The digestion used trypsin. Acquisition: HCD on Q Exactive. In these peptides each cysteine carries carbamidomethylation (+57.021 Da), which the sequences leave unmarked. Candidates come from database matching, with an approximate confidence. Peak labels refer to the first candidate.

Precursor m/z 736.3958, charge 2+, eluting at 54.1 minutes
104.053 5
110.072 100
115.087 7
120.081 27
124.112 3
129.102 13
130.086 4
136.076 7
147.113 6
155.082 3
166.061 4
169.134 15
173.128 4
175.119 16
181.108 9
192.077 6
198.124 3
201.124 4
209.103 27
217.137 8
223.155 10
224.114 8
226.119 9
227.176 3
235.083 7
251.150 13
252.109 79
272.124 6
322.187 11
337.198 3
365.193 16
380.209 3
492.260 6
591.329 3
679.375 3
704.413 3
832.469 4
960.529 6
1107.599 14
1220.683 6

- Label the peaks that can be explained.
  175.119 y1 +R, 492.260 y4 +SMV, 591.329 y5 +V, 704.413 y6 +L, 832.469 y7 +Q, 960.529 y8 +Q, 1107.599 y9 +F, 1220.683 y10 +L, 679.375 y11^2 +H, 252.109 b2 +[Carbamyl]-AH, 365.193 b3 +L, 224.114 a2, 337.198 a3, 223.155 int HL-CO, 251.150 int HL, 104.053 M immonium, 110.072 H immonium, 120.081 F immonium

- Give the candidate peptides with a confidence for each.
  [Carbamyl]-AHLFQQLVSMVR
Conf.: 85%
Lower-ranked matches: anything else - 15%

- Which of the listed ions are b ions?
  b2 and b3.